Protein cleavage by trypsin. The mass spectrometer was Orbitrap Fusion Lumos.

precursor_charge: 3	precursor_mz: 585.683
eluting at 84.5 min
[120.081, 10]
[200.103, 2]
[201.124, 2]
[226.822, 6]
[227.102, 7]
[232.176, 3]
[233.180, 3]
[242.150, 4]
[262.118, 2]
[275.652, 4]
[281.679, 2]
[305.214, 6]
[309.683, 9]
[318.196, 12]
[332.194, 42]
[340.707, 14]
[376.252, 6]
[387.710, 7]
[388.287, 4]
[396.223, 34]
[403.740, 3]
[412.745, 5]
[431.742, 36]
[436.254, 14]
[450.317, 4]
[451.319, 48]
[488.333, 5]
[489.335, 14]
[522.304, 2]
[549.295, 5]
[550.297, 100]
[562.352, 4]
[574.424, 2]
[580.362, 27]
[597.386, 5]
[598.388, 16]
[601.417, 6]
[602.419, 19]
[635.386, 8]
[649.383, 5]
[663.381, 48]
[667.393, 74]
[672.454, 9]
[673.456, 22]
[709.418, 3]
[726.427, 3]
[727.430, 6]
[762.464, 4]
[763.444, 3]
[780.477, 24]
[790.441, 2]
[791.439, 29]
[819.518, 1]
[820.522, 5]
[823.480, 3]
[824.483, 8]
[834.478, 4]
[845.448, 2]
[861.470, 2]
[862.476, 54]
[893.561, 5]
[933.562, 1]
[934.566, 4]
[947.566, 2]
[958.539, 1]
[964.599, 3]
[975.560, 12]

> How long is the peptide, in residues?
10 residues.

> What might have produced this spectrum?
[TMTpro]-MNIQALLSEK[TMTpro] (0.99)

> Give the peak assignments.
451.319 → y1
580.362 → y2
667.393 → y3
780.477 → y4
893.561 → y5
964.599 → y6
436.254 → b1
550.297 → b2
663.381 → b3
791.439 → b4
862.476 → b5
975.560 → b6
562.352 → y2-H2O
281.679 → y2-H2O++
649.383 → y3-H2O
762.464 → y4-H2O
763.444 → y4-NH3
947.566 → y6-NH3
845.448 → b5-NH3
958.539 → b6-NH3
522.304 → a2
635.386 → a3
834.478 → a5
200.103 → int. QA
201.124 → int. LS
242.150 → int. IQ
305.214 → tag ion

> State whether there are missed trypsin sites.
No missed sites.